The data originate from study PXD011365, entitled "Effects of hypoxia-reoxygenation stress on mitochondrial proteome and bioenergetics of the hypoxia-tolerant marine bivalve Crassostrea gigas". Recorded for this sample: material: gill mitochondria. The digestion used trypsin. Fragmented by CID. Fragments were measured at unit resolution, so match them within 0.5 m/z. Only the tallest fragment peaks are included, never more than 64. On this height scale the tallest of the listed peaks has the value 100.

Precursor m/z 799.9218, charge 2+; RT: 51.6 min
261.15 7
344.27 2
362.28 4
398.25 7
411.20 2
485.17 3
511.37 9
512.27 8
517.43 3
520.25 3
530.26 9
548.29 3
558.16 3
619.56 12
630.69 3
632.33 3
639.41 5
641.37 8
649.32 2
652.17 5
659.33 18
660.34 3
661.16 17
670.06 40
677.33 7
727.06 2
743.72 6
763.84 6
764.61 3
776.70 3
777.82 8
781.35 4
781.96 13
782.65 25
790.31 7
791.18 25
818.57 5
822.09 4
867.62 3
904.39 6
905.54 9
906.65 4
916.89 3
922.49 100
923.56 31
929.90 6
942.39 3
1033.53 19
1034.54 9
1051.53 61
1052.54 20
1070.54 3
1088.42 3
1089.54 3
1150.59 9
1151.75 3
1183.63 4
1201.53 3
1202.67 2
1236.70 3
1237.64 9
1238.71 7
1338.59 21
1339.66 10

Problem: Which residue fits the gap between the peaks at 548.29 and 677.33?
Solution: The step is 129.04; glutamate (E) has residue mass 129.04 and matches it.

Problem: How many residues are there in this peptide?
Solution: Residues: 13.

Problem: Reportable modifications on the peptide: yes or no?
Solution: Modifications to report: none.

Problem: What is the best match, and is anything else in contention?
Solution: LFTSVEPWQLHNK - 0.99

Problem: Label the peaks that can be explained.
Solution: {"398.25": "y3", "511.37": "y4", "639.41": "y5", "922.49": "y7", "1051.53": "y8", "1150.59": "y9", "1237.64": "y10", "619.56": "y10++", "362.28": "b3", "548.29": "b5", "677.33": "b6", "1088.42": "b9", "1201.53": "b10", "905.54": "y7-NH3", "1033.53": "y8-H2O", "344.27": "b3-H2O", "530.26": "b5-H2O", "659.33": "b6-H2O", "942.39": "b8-H2O", "1070.54": "b9-H2O", "1183.63": "b10-H2O", "520.25": "a5", "649.32": "a6", "670.06": "y11++ or b11++", "1338.59": "y11 or b11", "791.18": "p-H2O++", "660.34": "b6-H2O iso1", "906.65": "y7-NH3 iso1", "923.56": "y7 iso1", "1052.54": "y8 iso1", "1151.75": "y9 iso1", "1202.67": "b10 iso1", "1238.71": "y10 iso1"}

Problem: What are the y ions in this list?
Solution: y3, y4, y5, y7, y8, y9 and y10.